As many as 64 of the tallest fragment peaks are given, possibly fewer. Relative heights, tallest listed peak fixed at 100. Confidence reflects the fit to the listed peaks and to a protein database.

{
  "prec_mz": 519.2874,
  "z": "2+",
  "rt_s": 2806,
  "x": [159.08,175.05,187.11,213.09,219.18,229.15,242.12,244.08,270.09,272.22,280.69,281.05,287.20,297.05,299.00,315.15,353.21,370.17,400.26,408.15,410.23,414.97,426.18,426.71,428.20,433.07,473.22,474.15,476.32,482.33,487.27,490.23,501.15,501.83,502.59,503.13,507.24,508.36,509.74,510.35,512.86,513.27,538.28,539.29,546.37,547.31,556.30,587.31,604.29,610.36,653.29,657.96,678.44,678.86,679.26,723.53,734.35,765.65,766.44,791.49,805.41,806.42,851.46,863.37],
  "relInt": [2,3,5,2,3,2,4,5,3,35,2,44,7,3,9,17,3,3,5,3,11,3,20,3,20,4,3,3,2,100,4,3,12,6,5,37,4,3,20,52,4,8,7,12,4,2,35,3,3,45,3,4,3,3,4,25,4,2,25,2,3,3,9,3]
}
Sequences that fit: {"GEGALQPIPR": "99%"}
Modifications: none
Molecular formula: C45H76N14O14
Error: -6.1 ppm
Bond coverage: 8 of 9
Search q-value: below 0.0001
Assigned peaks:
| m/z | ion |
|---|---|
| 159.08 | a2 |
| 175.05 | y1 |
| 187.11 | b2 |
| 244.08 | b3 |
| 272.22 | y2 |
| 287.20 | a4 |
| 297.05 | b4-18 |
| 315.15 | b4 |
| 400.26 | a5 |
| 410.23 | b5-18 |
| 426.18 | y8^2+ |
| 428.20 | b5 |
| 482.33 | y4 |
| 510.35 | precursor-18^2+ |
| 538.28 | b6-18 |
| 539.29 | b6-17 |
| 556.30 | b6 |
| 610.36 | y5 |
| 653.29 | b7 |
| 723.53 | y6 |
| 766.44 | b8 |
| 851.46 | y8 |

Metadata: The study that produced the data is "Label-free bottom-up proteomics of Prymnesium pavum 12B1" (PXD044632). Organism: Prymnesium parvum. Proteins were cut into peptides with trypsin. Acquired on Orbitrap Fusion with CID. Fragment tolerance: 0.5 m/z.